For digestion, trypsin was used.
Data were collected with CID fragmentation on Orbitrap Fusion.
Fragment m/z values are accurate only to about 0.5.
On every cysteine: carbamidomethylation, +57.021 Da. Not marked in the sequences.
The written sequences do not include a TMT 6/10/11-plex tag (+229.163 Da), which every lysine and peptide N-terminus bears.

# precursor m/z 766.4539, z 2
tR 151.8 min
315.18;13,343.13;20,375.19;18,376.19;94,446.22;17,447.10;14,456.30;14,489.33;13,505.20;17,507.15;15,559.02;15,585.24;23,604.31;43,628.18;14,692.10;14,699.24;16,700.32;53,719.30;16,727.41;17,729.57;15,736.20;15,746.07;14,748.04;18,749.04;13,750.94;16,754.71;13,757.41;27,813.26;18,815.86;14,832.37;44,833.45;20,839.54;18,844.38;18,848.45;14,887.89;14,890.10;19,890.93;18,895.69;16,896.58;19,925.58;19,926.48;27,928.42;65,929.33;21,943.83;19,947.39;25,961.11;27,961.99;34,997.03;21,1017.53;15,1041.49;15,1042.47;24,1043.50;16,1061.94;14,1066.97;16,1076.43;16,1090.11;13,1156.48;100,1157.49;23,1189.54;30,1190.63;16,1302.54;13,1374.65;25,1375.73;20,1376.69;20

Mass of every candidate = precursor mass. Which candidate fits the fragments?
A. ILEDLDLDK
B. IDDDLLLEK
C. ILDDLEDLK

A (ILEDLDLDK). b and y ions that find a matching peak: 15 for A, 6 for B and 11 for C.

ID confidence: confident
Marked peaks: 1156.48: b8, 376.19: y1, 928.42: b6, 700.32: b4, 832.37: y5, 604.31: y3, 1189.54: y8, 757.41: prec-H2O²⁺, 947.39: y6, 585.24: b3, 1157.49: b8 13C, 929.33: b6 13C, 833.45: y5 13C, 343.13: b1, 813.26: b5, 719.30: y4, 1190.63: y8 13C, 1076.43: y7, 1041.49: b7, 456.30: b2, 315.18: a1